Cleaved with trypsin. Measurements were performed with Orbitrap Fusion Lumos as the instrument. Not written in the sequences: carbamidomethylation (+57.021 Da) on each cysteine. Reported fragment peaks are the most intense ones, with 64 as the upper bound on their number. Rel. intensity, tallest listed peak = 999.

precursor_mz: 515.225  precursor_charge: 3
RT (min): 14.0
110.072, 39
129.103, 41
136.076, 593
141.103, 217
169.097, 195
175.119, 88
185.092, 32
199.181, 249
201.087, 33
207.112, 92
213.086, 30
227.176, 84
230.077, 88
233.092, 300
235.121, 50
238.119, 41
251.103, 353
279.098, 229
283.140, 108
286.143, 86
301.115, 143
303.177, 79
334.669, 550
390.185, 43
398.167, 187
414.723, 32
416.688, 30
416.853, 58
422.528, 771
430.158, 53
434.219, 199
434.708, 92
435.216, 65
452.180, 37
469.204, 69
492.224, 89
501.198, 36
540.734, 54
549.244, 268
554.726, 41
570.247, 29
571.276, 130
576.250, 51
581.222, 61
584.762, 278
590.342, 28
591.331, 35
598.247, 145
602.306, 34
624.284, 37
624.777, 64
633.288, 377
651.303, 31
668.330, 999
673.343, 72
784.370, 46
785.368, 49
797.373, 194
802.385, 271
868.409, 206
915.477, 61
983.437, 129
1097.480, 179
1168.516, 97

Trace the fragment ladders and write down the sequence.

Charge 3+ and m/z 515.225 put the neutral mass of the precursor at 1542.653 Da.

y series read C-terminus first; origin at water plus a proton (19.018):
y1 175.119: +156.101 = R
y2 303.177: +128.058 = Q
y3 434.219: +131.042 = M
y4 571.276: +137.057 = H
y5 668.330: +97.054 = P
y6 797.373: +129.043 = E
y7 868.409: +71.036 = A
y8 983.437: +115.028 = D
y9 1097.480: +114.043 = N
y10 1168.516: +71.036 = A
Interval from the last y ion to the full peptide (MH+): 375.14 = residues not identified by this step

Reading, N- to C-terminus: <gap 375.14>ANDAEPHMQR (unresolved stretches are given as masses).

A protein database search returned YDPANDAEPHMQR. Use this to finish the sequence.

375.14: YDP, 375.143 by calculation
Calculated mass 1542.652 Da; observed 1542.653 Da.

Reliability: 99%
Marked peaks: 110.07 imm. H; 136.08 imm. Y; 141.10 internal PA-CO; 169.10 internal PA; 175.12 y1; 185.09 internal DP-CO; 201.09 internal AE; 213.09 internal DP; 230.08 internal ND; 235.12 internal PH; 251.10 a2; 279.10 b2; 283.14 internal PAN; 286.14 y4(2+); 301.12 internal AND; 303.18 y2; 334.67 y5(2+); 390.19 y6-H2O(2+); 398.17 internal DPAN; 422.53 y11(3+); 430.16 internal NDAE; 434.22 y3; 434.71 y7(2+); 469.20 internal PANDA; 492.22 y8(2+); 540.73 y9-NH3(2+); 549.24 y9(2+); 571.28 y4; 576.25 y10-NH3(2+); 584.76 y10(2+); 598.25 internal PANDAE; 624.28 y11-H2O(2+); 624.78 y11-NH3(2+); 633.29 y11(2+); 651.30 y5-NH3; 668.33 y5; 797.37 y6; 868.41 y7; 983.44 y8; 1097.48 y9; 1168.52 y10